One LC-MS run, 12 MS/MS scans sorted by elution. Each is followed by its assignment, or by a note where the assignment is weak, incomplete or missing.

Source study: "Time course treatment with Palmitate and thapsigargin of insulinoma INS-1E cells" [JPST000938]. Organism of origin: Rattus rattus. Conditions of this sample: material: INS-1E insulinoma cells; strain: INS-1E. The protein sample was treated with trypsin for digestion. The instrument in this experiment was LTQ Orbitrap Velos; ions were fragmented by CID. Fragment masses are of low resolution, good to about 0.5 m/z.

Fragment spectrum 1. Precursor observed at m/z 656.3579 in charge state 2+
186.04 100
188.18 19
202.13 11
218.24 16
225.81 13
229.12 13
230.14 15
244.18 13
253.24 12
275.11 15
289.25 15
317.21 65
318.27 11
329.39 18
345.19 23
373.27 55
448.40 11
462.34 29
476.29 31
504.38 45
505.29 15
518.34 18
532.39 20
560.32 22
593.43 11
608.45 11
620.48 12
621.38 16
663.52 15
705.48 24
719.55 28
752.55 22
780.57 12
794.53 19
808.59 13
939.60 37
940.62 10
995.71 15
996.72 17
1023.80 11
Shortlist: no peptide assigned

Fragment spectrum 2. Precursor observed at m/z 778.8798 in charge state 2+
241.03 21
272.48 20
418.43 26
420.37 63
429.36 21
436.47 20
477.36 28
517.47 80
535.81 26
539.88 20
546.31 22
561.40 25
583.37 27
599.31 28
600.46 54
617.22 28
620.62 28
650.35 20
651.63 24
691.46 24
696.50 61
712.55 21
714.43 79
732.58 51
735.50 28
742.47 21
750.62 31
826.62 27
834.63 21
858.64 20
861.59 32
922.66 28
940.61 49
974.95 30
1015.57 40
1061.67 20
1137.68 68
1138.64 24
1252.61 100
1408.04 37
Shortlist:
1. (itraq8)-DYLEDQQEGR (prob. 99%)
Assigned peaks:
241.03 21 ?
272.48 20 ?
418.43 26 ?
420.37 63 b1
429.36 21 ?
436.47 20 ?
477.36 28 ?
517.47 80 ?
535.81 26 ?
539.88 20 ?
546.31 22 ?
561.40 25 ?
583.37 27 b2
599.31 28 ?
600.46 54 ?
617.22 28 y5
620.62 28 ?
650.35 20 ?
651.63 24 ?
691.46 24 ?
696.50 61 b3
712.55 21 ?
714.43 79 ?
732.58 51 y6
735.50 28 ?
742.47 21 ?
750.62 31 ?
826.62 27 ?
834.63 21 ?
858.64 20 ?
861.59 32 y7
922.66 28 b5-H2O
940.61 49 b5
974.95 30 ?
1015.57 40 ?
1061.67 20 ?
1137.68 68 y9
1138.64 24 y9 M+1
1252.61 100 ?
1408.04 37 ?

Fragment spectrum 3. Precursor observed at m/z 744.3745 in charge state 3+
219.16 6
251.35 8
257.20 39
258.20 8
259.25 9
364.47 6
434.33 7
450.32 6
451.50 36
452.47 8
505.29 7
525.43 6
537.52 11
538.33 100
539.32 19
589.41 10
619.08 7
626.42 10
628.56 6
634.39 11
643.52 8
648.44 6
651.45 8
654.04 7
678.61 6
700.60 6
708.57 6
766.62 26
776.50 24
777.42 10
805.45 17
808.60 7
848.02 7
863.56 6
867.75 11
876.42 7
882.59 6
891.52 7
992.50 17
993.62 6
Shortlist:
1. (itraq8)-EAEAASENEETDISK(itraq8) (prob. 99%)
Assigned peaks:
219.16 6 ?
251.35 8 ?
257.20 39 ?
258.20 8 ?
259.25 9 ?
364.47 6 ?
434.33 7 ?
450.32 6 ?
451.50 36 y1
452.47 8 y1 M+1
505.29 7 b2
525.43 6 ?
537.52 11 ?
538.33 100 y2
539.32 19 y2 M+1
589.41 10 ?
619.08 7 ?
626.42 10 ?
628.56 6 ?
634.39 11 b3
643.52 8 ?
648.44 6 ?
651.45 8 y3
654.04 7 ?
678.61 6 ?
700.60 6 ?
708.57 6 ?
766.62 26 y4
776.50 24 b5
777.42 10 b5 M+1
805.45 17 ?
808.60 7 ?
848.02 7 ?
863.56 6 b6
867.75 11 y5
876.42 7 ?
882.59 6 ?
891.52 7 ?
992.50 17 b7
993.62 6 b7 M+1

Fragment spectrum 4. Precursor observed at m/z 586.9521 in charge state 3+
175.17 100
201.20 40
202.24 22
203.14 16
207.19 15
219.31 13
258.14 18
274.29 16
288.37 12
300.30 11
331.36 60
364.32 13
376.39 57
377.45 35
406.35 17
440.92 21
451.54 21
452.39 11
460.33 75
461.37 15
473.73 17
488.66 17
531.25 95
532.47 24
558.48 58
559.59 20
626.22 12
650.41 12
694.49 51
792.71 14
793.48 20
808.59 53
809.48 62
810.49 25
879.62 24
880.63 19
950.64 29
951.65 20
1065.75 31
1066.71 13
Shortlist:
1. (itraq8)-TSEDAAADYAEGVR (prob. 99%)
Assigned peaks:
175.17 100 y1
201.20 40 ?
202.24 22 ?
203.14 16 ?
207.19 15 ?
219.31 13 ?
258.14 18 ?
274.29 16 y2
288.37 12 ?
300.30 11 ?
331.36 60 y3
364.32 13 ?
376.39 57 ?
377.45 35 ?
406.35 17 b1
440.92 21 y8 2+
451.54 21 ?
452.39 11 ?
460.33 75 y4
461.37 15 y4 M+1
473.73 17 ?
488.66 17 ?
531.25 95 y5
532.47 24 ?
558.48 58 ?
559.59 20 ?
626.22 12 ?
650.41 12 b10 2+
694.49 51 y6
792.71 14 ?
793.48 20 ?
808.59 53 b5
809.48 62 y7
810.49 25 y7 M+1
879.62 24 b6
880.63 19 ?
950.64 29 b7
951.65 20 ?
1065.75 31 b8
1066.71 13 b8 M+1

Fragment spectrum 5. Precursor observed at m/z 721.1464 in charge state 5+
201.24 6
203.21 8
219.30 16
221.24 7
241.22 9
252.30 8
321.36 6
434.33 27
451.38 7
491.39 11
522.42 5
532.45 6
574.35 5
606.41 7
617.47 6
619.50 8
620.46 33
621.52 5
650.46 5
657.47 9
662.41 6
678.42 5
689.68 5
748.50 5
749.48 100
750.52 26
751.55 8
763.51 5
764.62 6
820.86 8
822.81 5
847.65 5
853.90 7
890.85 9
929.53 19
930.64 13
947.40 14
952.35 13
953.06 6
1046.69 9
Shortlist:
1. (ac)-M(ox)ASSSPDAPC(cam)SC(cam)DC(cam)FVSVPPASAIPAVIFAK(itraq8) (prob. 35%)
2. (itraq8)-EIHYLHDVFM(ox)AMEQNYVDSEYESK(itraq8) (prob. 15%)
More than one peptide fits the precursor and some of the fragments.
Assigned peaks for the leading candidate:
201.24 6 ?
203.21 8 ?
219.30 16 ?
221.24 7 ?
241.22 9 ?
252.30 8 ?
321.36 6 ?
434.33 27 y1-NH3
451.38 7 y1
491.39 11 ?
522.42 5 ?
532.45 6 ?
574.35 5 ?
606.41 7 ?
617.47 6 y9 2+
619.50 8 ?
620.46 33 ?
621.52 5 ?
650.46 5 ?
657.47 9 ?
662.41 6 ?
678.42 5 ?
689.68 5 ?
748.50 5 ?
749.48 100 ?
750.52 26 ?
751.55 8 ?
763.51 5 ?
764.62 6 y4-H2O
820.86 8 ?
822.81 5 ?
847.65 5 ?
853.90 7 ?
890.85 9 ?
929.53 19 ?
930.64 13 ?
947.40 14 ?
952.35 13 ?
953.06 6 ?
1046.69 9 ?

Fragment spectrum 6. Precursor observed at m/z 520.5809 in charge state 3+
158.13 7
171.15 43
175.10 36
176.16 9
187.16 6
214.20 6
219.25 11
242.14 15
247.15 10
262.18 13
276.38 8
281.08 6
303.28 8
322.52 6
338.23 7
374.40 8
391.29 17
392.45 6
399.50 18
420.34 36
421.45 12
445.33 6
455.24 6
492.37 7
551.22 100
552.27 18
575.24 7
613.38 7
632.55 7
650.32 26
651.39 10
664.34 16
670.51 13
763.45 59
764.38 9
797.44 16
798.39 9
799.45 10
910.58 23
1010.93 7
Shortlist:
1. (itraq8)-DEDVFVC(cam)ESR (prob. 99%)
Assigned peaks:
158.13 7 y1-NH3
171.15 43 ?
175.10 36 y1
176.16 9 ?
187.16 6 ?
214.20 6 ?
219.25 11 ?
242.14 15 ?
247.15 10 ?
262.18 13 y2
276.38 8 y4 2+
281.08 6 ?
303.28 8 ?
322.52 6 ?
338.23 7 ?
374.40 8 ?
391.29 17 y3
392.45 6 y3 M+1
399.50 18 y6 2+
420.34 36 b1
421.45 12 b1 M+1
445.33 6 ?
455.24 6 ?
492.37 7 ?
551.22 100 y4
552.27 18 y4 M+1
575.24 7 ?
613.38 7 ?
632.55 7 ?
650.32 26 y5
651.39 10 y5 M+1
664.34 16 b3
670.51 13 ?
763.45 59 b4
764.38 9 b4 M+1
797.44 16 y6
798.39 9 y6 M+1
799.45 10 ?
910.58 23 b5
1010.93 7 ?

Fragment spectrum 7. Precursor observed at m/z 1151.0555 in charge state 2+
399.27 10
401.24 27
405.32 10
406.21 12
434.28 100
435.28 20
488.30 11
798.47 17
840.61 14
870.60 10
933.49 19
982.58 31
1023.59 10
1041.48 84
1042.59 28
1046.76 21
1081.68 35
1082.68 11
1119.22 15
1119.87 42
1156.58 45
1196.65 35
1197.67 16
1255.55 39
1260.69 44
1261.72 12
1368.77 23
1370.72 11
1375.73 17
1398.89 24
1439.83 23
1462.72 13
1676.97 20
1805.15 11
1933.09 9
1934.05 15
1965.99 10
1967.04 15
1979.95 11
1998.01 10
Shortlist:
1. (itraq8)-EQNYSDDVLANM(ox)ISEPR (prob. 99%)
Assigned peaks:
399.27 10 ?
401.24 27 y3
405.32 10 ?
406.21 12 a1
434.28 100 b1
435.28 20 b1 M+1
488.30 11 y4
798.47 17 ?
840.61 14 ?
870.60 10 y15 2+
933.49 19 y8
982.58 31 ?
1023.59 10 b6-H2O
1041.48 84 b6
1042.59 28 b6 M+1
1046.76 21 y9
1081.68 35 ?
1082.68 11 ?
1119.22 15 ?
1119.87 42 ?
1156.58 45 b7
1196.65 35 ?
1197.67 16 ?
1255.55 39 b8
1260.69 44 y11
1261.72 12 y11 M+1
1368.77 23 b9
1370.72 11 ?
1375.73 17 y12
1398.89 24 ?
1439.83 23 b10
1462.72 13 y13
1676.97 20 ?
1805.15 11 ?
1933.09 9 ?
1934.05 15 ?
1965.99 10 ?
1967.04 15 ?
1979.95 11 ?
1998.01 10 ?

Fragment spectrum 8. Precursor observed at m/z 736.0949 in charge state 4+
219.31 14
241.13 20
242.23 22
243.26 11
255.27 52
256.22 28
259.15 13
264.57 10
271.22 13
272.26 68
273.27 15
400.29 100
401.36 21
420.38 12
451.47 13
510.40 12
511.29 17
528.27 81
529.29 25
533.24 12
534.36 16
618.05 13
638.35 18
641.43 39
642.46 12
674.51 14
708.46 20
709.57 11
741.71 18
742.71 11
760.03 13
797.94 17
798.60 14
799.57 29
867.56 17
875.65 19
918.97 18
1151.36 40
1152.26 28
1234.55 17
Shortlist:
1. (ac)-M(ox)EEEDGEERALLGGRPEADSALQGAPR (prob. 90%)
Assigned peaks:
219.31 14 ?
241.13 20 ?
242.23 22 ?
243.26 11 ?
255.27 52 y2-NH3
256.22 28 ?
259.15 13 ?
264.57 10 ?
271.22 13 ?
272.26 68 y2
273.27 15 ?
400.29 100 y4
401.36 21 y4 M+1
420.38 12 ?
451.47 13 ?
510.40 12 y5-H2O
511.29 17 y5-NH3
528.27 81 y5
529.29 25 y5 M+1
533.24 12 ?
534.36 16 ?
618.05 13 b10 2+
638.35 18 ?
641.43 39 y6
642.46 12 y6 M+1
674.51 14 b11 2+
708.46 20 ?
709.57 11 ?
741.71 18 y15 2+
742.71 11 ?
760.03 13 ?
797.94 17 y16 2+
798.60 14 ?
799.57 29 y8
867.56 17 ?
875.65 19 ?
918.97 18 ?
1151.36 40 b21 2+
1152.26 28 ?
1234.55 17 b10

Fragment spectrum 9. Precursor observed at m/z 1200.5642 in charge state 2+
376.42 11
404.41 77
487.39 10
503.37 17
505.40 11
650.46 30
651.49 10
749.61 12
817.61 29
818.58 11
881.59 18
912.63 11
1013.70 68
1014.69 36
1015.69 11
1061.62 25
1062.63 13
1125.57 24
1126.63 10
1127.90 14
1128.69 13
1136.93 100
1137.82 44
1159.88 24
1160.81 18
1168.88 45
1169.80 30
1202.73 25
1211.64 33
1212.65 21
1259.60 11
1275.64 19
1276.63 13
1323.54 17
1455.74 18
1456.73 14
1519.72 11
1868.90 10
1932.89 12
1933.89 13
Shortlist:
1. (itraq8)-VTM(ox)NDEDM(ox)DTYVFAVGTR (prob. 90%)
Assigned peaks:
376.42 11 a1
404.41 77 b1
487.39 10 b2-H2O
503.37 17 y5
505.40 11 b2
650.46 30 y6
651.49 10 y6 M+1
749.61 12 y7
817.61 29 ?
818.58 11 ?
881.59 18 b5
912.63 11 y8
1013.70 68 y9
1014.69 36 y9 M+1
1015.69 11 ?
1061.62 25 ?
1062.63 13 ?
1125.57 24 b7
1126.63 10 b7 M+1
1127.90 14 ?
1128.69 13 y10
1136.93 100 ?
1137.82 44 ?
1159.88 24 ?
1160.81 18 ?
1168.88 45 ?
1169.80 30 ?
1202.73 25 ?
1211.64 33 ?
1212.65 21 ?
1259.60 11 ?
1275.64 19 y11
1276.63 13 y11 M+1
1323.54 17 ?
1455.74 18 ?
1456.73 14 ?
1519.72 11 y13
1868.90 10 ?
1932.89 12 ?
1933.89 13 ?

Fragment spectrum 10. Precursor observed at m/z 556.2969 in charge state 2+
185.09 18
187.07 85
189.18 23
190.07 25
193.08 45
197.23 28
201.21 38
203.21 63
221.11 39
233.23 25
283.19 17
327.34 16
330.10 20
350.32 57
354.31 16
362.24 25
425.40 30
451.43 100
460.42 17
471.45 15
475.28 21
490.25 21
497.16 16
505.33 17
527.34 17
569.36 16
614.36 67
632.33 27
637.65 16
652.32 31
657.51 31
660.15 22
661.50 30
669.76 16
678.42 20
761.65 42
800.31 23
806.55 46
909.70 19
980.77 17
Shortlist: unidentified

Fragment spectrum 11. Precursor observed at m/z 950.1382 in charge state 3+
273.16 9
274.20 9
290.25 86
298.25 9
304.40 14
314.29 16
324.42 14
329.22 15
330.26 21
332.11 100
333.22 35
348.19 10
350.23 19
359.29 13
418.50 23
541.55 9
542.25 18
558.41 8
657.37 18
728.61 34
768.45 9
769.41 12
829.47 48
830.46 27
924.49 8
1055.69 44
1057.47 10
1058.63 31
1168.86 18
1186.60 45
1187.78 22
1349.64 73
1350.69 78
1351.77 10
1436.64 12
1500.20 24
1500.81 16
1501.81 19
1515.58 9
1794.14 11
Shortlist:
1. (itraq8)-LPEADDIQYPSM(ox)LLLTADHDDR (prob. 99%)
Assigned peaks:
273.16 9 y2-NH3
274.20 9 ?
290.25 86 y2
298.25 9 ?
304.40 14 ?
314.29 16 ?
324.42 14 ?
329.22 15 y5 2+
330.26 21 ?
332.11 100 ?
333.22 35 ?
348.19 10 ?
350.23 19 ?
359.29 13 ?
418.50 23 b1
541.55 9 ?
542.25 18 y4
558.41 8 ?
657.37 18 y5
728.61 34 y6
768.45 9 ?
769.41 12 ?
829.47 48 y7
830.46 27 ?
924.49 8 y8-H2O
1055.69 44 y9
1057.47 10 ?
1058.63 31 b7
1168.86 18 y10 or b8-H2O
1186.60 45 b8
1187.78 22 b8 M+1
1349.64 73 b9
1350.69 78 ?
1351.77 10 ?
1436.64 12 ?
1500.20 24 ?
1500.81 16 ?
1501.81 19 ?
1515.58 9 ?
1794.14 11 b13

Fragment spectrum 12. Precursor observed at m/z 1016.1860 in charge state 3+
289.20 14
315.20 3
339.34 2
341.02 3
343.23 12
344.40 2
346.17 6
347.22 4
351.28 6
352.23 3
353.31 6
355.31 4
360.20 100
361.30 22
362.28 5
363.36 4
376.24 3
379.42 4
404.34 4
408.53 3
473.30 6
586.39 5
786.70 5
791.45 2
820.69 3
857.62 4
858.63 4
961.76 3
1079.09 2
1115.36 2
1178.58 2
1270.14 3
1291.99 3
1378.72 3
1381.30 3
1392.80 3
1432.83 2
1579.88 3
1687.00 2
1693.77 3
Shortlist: unidentified